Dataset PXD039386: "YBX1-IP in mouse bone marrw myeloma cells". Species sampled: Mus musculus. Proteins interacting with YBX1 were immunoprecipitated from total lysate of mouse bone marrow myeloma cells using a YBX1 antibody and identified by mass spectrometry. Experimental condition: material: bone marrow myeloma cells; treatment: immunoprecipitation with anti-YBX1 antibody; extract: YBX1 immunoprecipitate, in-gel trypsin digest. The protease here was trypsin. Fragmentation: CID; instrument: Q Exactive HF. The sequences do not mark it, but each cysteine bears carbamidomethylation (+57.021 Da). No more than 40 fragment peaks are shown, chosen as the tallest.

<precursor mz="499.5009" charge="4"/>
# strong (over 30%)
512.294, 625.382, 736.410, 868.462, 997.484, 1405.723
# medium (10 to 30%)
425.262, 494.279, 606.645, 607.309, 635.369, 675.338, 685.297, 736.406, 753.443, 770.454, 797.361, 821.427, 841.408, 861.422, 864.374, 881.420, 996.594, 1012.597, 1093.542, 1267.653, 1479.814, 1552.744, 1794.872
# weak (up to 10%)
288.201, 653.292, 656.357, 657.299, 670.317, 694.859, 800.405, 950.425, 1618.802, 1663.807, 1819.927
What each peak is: 288.20: y(2) +LR | 425.26: y(3) +H | 512.29: y(4) +S | 625.38: y(5) +L | 753.44: y(6) +Q | 868.46: y(7) +D | 1405.72: y(12) | 1552.74: y(13) +M[Oxidation] | 841.41: y(14) 2+ +E | 1794.87: y(15) +I | 494.28: y(4)-H2O | 736.41: y(6)-NH3 | 1093.54: y(9)-NH3 | 694.86: y(12)-NH3 2+ | 1663.81: y(14)-H2O
Leading candidate: ISIEM[Oxidation]HGTLEDQLSHLR
How sure: 0.99
Close rivals: none
Modifications: oxidation on M5 | Calculated mass: 1993.9891 Da | Intensity explained: 53% | Cleavages seen: 10 of 16 | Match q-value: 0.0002 | Taxon: Mus musculus | Order taken from the database: I1-S2, H6-E10, L16-R17